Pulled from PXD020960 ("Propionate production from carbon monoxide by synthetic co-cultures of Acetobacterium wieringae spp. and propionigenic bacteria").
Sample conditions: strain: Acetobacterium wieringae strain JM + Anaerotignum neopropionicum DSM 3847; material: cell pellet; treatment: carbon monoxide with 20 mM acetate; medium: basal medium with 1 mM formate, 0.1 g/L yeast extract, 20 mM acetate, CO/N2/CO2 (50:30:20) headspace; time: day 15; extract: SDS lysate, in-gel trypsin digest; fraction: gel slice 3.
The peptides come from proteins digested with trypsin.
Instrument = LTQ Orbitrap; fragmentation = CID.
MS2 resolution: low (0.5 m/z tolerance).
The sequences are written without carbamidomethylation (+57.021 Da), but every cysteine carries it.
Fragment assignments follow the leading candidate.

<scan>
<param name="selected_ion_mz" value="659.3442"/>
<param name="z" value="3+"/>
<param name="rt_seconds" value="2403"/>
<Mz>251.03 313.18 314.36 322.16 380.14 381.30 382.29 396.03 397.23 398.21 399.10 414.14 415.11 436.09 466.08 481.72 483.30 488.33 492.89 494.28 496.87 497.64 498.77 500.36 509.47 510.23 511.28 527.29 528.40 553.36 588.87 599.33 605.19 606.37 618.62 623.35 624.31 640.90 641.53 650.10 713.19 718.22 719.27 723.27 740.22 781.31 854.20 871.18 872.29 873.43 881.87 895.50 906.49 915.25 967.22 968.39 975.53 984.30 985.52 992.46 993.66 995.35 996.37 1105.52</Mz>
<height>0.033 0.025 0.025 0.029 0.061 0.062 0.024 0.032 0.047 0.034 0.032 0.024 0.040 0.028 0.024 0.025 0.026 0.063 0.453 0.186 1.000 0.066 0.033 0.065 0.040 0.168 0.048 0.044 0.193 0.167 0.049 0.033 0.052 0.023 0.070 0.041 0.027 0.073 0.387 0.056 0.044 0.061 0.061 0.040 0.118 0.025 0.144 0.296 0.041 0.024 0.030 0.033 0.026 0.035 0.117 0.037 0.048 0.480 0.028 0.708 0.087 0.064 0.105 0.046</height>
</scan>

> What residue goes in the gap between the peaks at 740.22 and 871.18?
Measured gap 130.96 versus residue mass 131.04: a match to methionine (M).

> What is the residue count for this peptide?
Peptide length = 17 residues.

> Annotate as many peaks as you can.
992.46 y8; 496.87 y8(2+); 1105.52 y9; 553.36 y9(2+); 881.87 y15(2+); 740.22 b7; 871.18 b8; 984.30 b9; 492.89 b9(2+); 380.14 b4-H2O; 510.23 b5-NH3; 854.20 b8-NH3; 511.28 b5-NH3 isotope; 872.29 b8 isotope; 993.66 y8 isotope

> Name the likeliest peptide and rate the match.
VNALENVMIPNYQETIK
Assignment confidence: secure

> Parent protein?
V-type ATP synthase subunit D (ntpD, A0A136WD44, Anaerotignum neopropionicum), residues 167 to 183.

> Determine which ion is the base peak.
That's y8(2+) at m/z 496.87, in other words the last 8 residues (PNYQETIK), charge 2+.

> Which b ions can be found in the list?
b7, b8 and b9.

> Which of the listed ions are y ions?
y8, y9 and y15.